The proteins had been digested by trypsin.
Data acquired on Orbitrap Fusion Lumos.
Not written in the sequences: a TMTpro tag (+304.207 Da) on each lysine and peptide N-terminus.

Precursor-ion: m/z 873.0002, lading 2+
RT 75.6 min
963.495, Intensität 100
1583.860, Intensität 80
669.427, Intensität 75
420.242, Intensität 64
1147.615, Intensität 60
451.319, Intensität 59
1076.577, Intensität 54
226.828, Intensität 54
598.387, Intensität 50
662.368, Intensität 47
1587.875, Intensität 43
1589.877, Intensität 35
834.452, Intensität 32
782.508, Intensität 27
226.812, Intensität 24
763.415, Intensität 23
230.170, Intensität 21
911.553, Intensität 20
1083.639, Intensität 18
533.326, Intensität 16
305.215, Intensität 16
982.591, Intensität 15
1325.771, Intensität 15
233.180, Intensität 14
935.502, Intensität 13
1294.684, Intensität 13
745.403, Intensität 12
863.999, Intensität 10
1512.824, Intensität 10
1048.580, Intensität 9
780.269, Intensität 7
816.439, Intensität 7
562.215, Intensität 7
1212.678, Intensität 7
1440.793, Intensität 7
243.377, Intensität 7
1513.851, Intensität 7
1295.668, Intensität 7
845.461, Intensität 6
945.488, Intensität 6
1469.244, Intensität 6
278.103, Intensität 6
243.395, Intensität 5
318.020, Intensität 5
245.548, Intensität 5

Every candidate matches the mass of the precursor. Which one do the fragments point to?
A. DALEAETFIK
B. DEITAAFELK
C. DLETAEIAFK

(C)
b and y ions matched to peaks: 4 for A, 10 for B and 18 for C.

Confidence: 99%
Fragment matches: 305.22 tag ion, 420.24 b1, 451.32 y1, 533.33 b2, 598.39 y2, 662.37 b3, 669.43 y3, 745.40 b4-H2O, 763.42 b4, 782.51 y4, 816.44 b5-H2O, 834.45 b5, 864.00 prec-H2O++, 911.55 y5, 935.50 a6, 945.49 b6-H2O, 963.50 b6, 982.59 y6, 1048.58 a7, 1076.58 b7, 1083.64 y7, 1147.62 b8, 1212.68 y8, 1294.68 b9, 1325.77 y9